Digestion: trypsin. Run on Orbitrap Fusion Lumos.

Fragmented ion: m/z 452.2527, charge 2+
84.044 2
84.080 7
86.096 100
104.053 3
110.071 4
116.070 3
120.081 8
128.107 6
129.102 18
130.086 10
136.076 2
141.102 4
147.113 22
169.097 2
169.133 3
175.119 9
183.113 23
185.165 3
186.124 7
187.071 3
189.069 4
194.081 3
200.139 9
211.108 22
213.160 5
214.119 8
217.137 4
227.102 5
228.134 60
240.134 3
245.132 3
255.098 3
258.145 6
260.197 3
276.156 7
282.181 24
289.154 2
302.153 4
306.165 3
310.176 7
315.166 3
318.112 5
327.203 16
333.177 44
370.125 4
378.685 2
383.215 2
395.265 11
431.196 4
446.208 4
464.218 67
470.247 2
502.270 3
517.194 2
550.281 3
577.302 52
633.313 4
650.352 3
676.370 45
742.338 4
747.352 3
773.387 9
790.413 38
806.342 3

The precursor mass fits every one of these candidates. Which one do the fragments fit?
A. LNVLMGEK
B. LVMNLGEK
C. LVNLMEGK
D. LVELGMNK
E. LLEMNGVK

A = LNVLMGEK.

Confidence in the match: 99%
Peaks accounted for:
147.11  y1
276.16  y2
333.18  y3
464.22  y4
577.30  y5
289.15  y5++
676.37  y6
790.41  y7
228.13  b2
327.20  b3
129.10  y1-H2O
130.09  y1-NH3
258.15  y2-H2O
315.17  y3-H2O
446.21  y4-H2O
773.39  y7-NH3
211.11  b2-NH3
310.18  b3-NH3
200.14  a2
185.17  int VL-CO
186.12  int NV-CO
187.07  int GE
189.07  int MG
213.16  int VL
214.12  int NV
217.14  int LM-CO
245.13  int LM
302.15  int LMG
318.11  int MGE
431.20  int LMGE
84.04  imm(E-H2O)
84.08  imm(K-NH3)
86.10  imm(L/I)
104.05  imm(M)